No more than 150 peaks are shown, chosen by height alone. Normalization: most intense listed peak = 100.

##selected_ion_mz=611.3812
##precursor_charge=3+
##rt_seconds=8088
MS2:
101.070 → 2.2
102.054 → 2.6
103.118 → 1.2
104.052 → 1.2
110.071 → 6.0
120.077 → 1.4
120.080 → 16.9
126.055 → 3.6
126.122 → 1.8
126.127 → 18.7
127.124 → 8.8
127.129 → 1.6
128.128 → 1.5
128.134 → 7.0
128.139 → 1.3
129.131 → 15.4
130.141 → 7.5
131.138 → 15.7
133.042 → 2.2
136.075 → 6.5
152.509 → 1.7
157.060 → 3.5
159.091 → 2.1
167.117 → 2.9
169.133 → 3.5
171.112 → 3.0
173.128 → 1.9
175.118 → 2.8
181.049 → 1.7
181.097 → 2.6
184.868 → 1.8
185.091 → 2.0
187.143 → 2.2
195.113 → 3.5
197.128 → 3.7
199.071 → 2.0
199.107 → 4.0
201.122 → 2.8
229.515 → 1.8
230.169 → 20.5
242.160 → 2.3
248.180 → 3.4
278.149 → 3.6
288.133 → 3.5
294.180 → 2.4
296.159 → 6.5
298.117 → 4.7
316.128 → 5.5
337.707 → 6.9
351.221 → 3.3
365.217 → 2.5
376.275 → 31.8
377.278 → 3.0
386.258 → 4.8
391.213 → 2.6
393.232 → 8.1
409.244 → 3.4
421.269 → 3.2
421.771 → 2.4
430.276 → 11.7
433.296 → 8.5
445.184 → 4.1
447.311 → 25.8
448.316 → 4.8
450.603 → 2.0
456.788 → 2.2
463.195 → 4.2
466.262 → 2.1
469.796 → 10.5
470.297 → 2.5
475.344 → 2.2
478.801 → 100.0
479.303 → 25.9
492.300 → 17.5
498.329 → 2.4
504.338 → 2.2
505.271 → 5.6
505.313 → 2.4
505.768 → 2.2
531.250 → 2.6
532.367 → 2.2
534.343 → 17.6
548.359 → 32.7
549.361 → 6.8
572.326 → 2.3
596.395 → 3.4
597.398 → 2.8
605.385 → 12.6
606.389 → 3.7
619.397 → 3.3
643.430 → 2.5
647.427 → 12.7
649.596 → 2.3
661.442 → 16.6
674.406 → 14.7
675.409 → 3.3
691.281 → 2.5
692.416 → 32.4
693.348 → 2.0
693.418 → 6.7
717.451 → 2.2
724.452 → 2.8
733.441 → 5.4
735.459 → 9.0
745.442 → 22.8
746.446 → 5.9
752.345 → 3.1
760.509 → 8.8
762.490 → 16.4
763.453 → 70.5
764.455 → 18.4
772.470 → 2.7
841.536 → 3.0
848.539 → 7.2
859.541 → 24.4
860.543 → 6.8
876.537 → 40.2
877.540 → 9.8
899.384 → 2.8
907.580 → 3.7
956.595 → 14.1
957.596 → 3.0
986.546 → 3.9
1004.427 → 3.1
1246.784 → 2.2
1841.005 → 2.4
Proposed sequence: [TMT6plex]-YVISAIPPTLTAK[TMT6plex] - near certain
PTMs: a TMT 6/10/11-plex tag on the N-terminus and a TMT 6/10/11-plex tag on K13 | Formula: C81[13C]8H148N16[15N]2O22 | Precursor error: -0.4 ppm | Share of listed intensity explained: 76% | Bond coverage: 12 of 12 | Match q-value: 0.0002 | From protein: Amine oxidase (MAOA, A0ABI7VU70) | Location: 867-879 | Species: Felis catus | Measured neutral mass: 1831.122 Da | Residues whose order the peaks leave open: none
Fragment matches:
478.801,y7^2
763.453,b5
876.537,b6
548.359,y3
692.416,b4
376.275,y1
479.303,y7^2+i
447.311,y2
859.541,y6
745.442,b5-18
230.169,whole tag
126.127,reporter ion
764.455,b5+i
492.300,b2
661.442,y4
762.490,y5
131.138,reporter ion
129.131,reporter ion
674.406,b4-18
956.595,y7
605.385,b3
430.276,y6^2
469.796,y7-18^2
877.540,b6+i
735.459,a5
127.124,reporter ion
393.232,b1
130.141,reporter ion
848.539,a6
128.134,reporter ion
549.361,y3+i
860.543,y6+i
693.418,b4+i
136.075,imm(Y)
296.159,PPT internal
746.446,b5-18+i
448.316,y2+i
199.107,PT internal
606.389,b3+i
278.149,PPT-18 internal
195.113,PP internal
409.244,IPPT internal
675.409,b4-18+i
421.269,y6-18^2
841.536,y6-18
377.278,y1+i
171.112,PT-28 internal
957.596,y7+i
167.117,PP-28 internal
201.122,IS internal
181.097,PT-18 internal
643.430,y4-18
470.297,y7-18^2+i
421.771,y6-18^2+i
173.128,IS-28 internal
126.122,reporter ion
127.129,reporter ion
128.128,reporter ion
128.139,reporter ion

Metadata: The sample under study is from Felis catus. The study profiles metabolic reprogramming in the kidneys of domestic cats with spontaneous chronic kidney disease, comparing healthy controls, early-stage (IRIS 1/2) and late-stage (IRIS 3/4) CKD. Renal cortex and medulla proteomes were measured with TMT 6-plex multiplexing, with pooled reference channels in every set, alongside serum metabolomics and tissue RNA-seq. Sample conditions: material: kidney cortex. The peptides come from proteins digested with trypsin. Instrument: Orbitrap Fusion Lumos.